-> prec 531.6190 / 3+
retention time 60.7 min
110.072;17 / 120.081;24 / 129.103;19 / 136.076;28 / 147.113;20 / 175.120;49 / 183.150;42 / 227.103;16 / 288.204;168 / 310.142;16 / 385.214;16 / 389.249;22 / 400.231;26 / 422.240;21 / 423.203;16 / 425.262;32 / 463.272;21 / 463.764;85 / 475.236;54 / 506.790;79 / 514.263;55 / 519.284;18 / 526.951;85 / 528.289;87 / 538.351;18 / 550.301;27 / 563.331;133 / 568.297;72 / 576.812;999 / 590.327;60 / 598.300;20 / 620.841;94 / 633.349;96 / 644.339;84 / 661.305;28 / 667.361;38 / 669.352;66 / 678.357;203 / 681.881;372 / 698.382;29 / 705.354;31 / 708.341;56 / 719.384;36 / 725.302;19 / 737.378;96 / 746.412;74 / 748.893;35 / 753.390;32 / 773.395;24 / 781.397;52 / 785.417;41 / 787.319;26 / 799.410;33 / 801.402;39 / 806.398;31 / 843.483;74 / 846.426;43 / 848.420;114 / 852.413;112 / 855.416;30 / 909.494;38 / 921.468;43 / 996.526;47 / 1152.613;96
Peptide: ETPLPELQERPQR
Probability: 0.99
Modifications: none
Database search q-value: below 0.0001
Organism: Toxoplasma gondii
Stretches of unproven order: E1-T2, L7-R10, P11-Q12
Peak labels: 175.120 (y1), 227.103 (internal-PE), 310.142 (b3-H2O), 400.231 (y3), 463.764 (y7²⁺), 519.284 (y8-H2O²⁺), 528.289 (y8²⁺), 568.297 (y9-NH3²⁺), 576.812 (y9²⁺), 633.349 (y10²⁺), 667.361 (y5-H2O), 681.881 (y11²⁺), 753.390 (internal-PELQER), 909.494 (y7-NH3), 1152.613 (y9)

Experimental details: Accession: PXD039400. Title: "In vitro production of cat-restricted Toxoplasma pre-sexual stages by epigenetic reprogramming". Organisms in this study: Homo sapiens and Toxoplasma gondii RH. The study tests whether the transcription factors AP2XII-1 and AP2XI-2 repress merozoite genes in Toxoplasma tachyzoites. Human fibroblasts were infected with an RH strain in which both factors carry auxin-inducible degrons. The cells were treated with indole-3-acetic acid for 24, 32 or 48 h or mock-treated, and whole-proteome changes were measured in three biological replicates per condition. Sample details: strain: RH AP2XII-1 mAID / AP2XI-2 mAID; material: infected human foreskin fibroblast cells; genotype: AP2XII-1 and AP2XI-2 conditional double knockdown (auxin-inducible degron); treatment: indole-3-acetic acid (AP2 depletion); time: 48 h; medium: DMEM with 10% fetal bovine serum. Proteins were subjected to digestion with trypsin. The mass spectrometer was Q Exactive HF.